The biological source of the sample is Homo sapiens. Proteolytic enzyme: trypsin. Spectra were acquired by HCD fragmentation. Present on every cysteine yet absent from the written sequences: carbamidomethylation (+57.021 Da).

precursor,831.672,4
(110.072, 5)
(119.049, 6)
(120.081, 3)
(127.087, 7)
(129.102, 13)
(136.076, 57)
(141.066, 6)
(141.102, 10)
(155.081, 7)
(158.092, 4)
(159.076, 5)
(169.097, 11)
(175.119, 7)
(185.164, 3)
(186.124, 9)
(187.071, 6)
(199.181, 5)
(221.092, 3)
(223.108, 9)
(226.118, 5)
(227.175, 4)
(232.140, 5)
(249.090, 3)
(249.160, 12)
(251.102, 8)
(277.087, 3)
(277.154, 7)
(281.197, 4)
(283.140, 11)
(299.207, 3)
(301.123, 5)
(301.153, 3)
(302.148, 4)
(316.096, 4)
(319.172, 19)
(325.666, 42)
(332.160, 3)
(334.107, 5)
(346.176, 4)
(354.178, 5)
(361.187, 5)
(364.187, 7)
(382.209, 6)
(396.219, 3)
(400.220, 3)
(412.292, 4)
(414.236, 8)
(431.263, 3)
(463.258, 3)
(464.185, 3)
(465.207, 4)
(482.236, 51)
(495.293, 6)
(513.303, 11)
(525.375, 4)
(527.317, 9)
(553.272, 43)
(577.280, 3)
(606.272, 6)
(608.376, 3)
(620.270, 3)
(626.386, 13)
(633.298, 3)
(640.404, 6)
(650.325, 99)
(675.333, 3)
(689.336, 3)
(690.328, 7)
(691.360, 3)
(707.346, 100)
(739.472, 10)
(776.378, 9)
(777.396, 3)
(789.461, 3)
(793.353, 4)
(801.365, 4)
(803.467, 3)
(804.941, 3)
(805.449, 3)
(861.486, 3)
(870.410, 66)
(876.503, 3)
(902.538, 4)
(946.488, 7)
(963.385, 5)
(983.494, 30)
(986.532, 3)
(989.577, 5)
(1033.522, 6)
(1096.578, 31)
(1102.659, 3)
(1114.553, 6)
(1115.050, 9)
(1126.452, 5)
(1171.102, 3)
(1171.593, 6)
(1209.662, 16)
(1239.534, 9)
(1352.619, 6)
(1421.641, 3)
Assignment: GEM(+15.99)TDLYHYIISYIVDGKIIIYGPAYSGR (very high, 99%)
Explained intensity: 79%
From protein: Pregnancy-specific beta-1-glycoprotein 9 (PSG9, Q00887)
Residues: 70-98
Species: Homo sapiens
Order not shown by the fragments: G1-E2, T4-H8, S12-Y13, V15-K18
Peaks accounted for:
110.07	immonium H
127.09	internal GP-CO
136.08	immonium Y
141.10	internal PA-CO
155.08	internal GP
158.09	y1-NH3+
159.08	a2+
169.10	internal PA
175.12	y1+
186.12	internal GK
187.07	b2+
199.18	internal II-CO
221.09	internal YG
223.11	internal SY-CO
226.12	internal GPA
227.18	internal II
232.14	y2+
249.09	internal M(+15.99)T
249.16	internal LY-CO
251.10	internal SY
277.09	internal EM(+15.99)
277.15	internal LY
299.21	internal GKI
301.15	internal DGK
302.15	y3-NH3+
316.10	b3-H2O+
319.17	y3+
325.67	y6++
332.16	internal PAY
334.11	b3+
346.18	internal ISY-H2O
354.18	y7++
364.19	internal ISY
400.22	internal VDGK
412.29	internal GKII
414.24	internal DGKI
463.26	internal SYIV
465.21	y4-NH3+
482.24	y4+
553.27	y5+
577.28	internal LYHY
620.27	b10++
633.30	y6-NH3+
650.33	y6+
689.34	y7-H2O+
707.35	y7+
804.94	y15++
805.45	y15++ isotope
861.49	y16++
870.41	y8+
963.39	b8+
983.49	y9+
986.53	y18++
1096.58	y10+
1114.55	b19++
1115.05	b19++ isotope
1126.45	b9+
1171.10	b20++
1209.66	y11+
1239.53	b10+
1352.62	b11+
1421.64	b12-H2O+